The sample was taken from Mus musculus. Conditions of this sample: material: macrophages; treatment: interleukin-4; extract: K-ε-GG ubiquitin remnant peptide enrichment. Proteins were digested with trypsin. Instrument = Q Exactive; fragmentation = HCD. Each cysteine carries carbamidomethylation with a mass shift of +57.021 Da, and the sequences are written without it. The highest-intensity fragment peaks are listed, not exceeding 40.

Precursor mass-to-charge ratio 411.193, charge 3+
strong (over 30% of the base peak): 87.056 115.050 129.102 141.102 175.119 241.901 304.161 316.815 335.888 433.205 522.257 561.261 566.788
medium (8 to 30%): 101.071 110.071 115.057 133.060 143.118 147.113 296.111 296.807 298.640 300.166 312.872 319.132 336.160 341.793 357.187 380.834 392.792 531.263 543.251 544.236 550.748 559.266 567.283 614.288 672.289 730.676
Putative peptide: GGK(gg)ADQQEER
Posterior probability: 0.99
Next best: none close
Modified residues: a diglycine remnant of ubiquitin on K3 | Elemental formula: C47H78N18O21 | Cleavages seen: 7 of 9 | Source protein: ATP-dependent RNA helicase DDX24 (Ddx24, Q9ESV0) | Protein positions: 770-779 | Observed mass: 1230.557 Da | Residues whose order the peaks leave open: A4-D5
Labelled peaks:
175.119	y1
304.161	y2
433.205	y3
561.261	y4
559.266	y8++
115.050	b2
357.187	b3
543.251	b5
336.160	b6++
544.236	y4-NH3
672.289	y5-NH3
550.748	y8-NH3++
87.056	a2
300.166	int GK(gg)
101.071	immonium Q